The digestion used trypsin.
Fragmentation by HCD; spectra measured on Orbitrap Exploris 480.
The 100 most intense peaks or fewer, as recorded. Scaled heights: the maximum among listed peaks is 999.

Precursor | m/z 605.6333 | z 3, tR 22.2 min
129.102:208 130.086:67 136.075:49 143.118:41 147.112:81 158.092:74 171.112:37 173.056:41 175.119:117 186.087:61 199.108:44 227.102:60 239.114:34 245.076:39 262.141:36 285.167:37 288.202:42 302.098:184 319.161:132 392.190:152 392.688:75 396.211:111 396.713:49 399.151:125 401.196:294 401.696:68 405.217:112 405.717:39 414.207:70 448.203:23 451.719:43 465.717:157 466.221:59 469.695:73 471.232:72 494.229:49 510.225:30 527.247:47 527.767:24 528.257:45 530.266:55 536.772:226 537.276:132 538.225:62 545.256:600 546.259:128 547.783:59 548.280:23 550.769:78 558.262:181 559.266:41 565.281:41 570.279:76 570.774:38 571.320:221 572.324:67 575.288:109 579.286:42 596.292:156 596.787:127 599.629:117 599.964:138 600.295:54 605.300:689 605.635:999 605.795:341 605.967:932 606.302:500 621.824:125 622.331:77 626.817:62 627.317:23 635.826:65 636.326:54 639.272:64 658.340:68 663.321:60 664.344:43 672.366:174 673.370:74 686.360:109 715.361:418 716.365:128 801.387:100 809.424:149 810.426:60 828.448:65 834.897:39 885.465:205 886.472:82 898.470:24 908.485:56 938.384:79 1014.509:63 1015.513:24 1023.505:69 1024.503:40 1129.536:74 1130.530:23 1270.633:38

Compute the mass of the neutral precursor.
Neutral mass = 3 × (m/z − 1.00728) = 1813.878 Da.

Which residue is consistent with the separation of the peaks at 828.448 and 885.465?
The residue matching the gap of 57.017 is glycine (G), residue mass 57.021.

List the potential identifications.
RQEGSKDEGLGLPEGDK, firm, 99%

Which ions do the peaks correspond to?
ion	m/z
y1-H2O	129.102
y1-NH3	130.086
int(GL-CO)	143.118
y1	147.112
int(GL)	171.112
int(PE-CO)	199.108
int(PE)	227.102
int(DE)	245.076
y2	262.141
b2	285.167
y3	319.161
b7-H2O(2+)	392.190
int(PEGD)	399.151
b7(2+)	401.196
b7(2+) isotope	401.696
b3	414.207
y4	448.203
b8(2+)	465.717
b8(2+) isotope	466.221
b4	471.232
b9(2+)	494.229
y5-H2O	527.247
a5	530.266
y5	545.256
y5 isotope	546.259
b10(2+)	550.769
b5	558.262
b5 isotope	559.266
b11-H2O(2+)	570.279
b11-NH3(2+)	570.774
b11(2+)	579.286
precursor-H2O(3+)	599.629
precursor-H2O(3+) isotope	599.964
precursor-H2O(3+) 2nd isotope	600.295
precursor(3+)	605.635
precursor(3+) isotope	605.967
precursor(3+) 2nd isotope	606.302
b12-H2O(2+)	626.817
b12-H2O(2+) isotope	627.317
b12(2+)	635.826
b12(2+) isotope	636.326
y6	658.340
b6	686.360
y7	715.361
y7 isotope	716.365
b7	801.387
y8	828.448
b16(2+)	834.897
y9	885.465
y9 isotope	886.472
y10	1014.509
y10 isotope	1015.513
y11	1129.536
y11 isotope	1130.530
b12	1270.633
Probable second peptide in the scan: DGEVHTPLADR, charge 2, m/z 605.30; its peaks: b2 173.056, y1 175.119, b3 302.098, b5 538.225, y5 571.320, b6 639.272, y6 672.366, y7 809.424